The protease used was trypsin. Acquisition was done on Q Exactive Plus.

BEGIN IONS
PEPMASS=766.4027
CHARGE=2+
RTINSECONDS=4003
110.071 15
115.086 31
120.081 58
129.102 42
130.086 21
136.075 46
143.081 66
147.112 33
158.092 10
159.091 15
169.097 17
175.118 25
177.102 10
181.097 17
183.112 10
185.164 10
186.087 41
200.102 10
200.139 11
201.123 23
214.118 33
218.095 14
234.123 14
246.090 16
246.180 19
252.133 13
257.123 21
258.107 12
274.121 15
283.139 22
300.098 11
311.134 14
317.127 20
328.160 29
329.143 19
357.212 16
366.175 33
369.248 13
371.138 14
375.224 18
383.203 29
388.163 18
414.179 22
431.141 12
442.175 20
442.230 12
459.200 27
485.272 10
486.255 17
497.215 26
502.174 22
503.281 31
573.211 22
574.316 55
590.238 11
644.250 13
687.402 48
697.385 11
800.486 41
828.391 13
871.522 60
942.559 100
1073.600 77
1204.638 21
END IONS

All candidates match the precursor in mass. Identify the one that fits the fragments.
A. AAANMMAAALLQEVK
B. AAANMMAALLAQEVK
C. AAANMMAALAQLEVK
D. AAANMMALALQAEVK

It is B, AAANMMAALLAQEVK.

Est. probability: 99%
Interpreted peaks:
147.112	y1+
246.180	y2+
375.224	y3+
503.281	y4+
574.316	y5+
687.402	y6+
800.486	y7+
871.522	y8+
942.559	y9+
1073.600	y10+
1204.638	y11+
143.081	b2+
214.118	b3+
328.160	b4+
459.200	b5+
590.238	b6+
129.102	y1-H2O+
130.086	y1-NH3+
357.212	y3-H2O+
485.272	y4-H2O+
486.255	y4-NH3+
311.134	b4-NH3+
442.175	b5-NH3+
573.211	b6-NH3+
644.250	b7-NH3+
115.086	a2+
158.092	int. AN-CO
186.087	int. AN
200.102	int. AQ
218.095	int. NM-CO
246.090	int. NM
257.123	int. AAN
258.107	int. QE
274.121	int. MAA
317.127	int. ANM
329.143	int. AQE
369.248	int. AALL
388.163	int. AANM
442.230	int. LAQE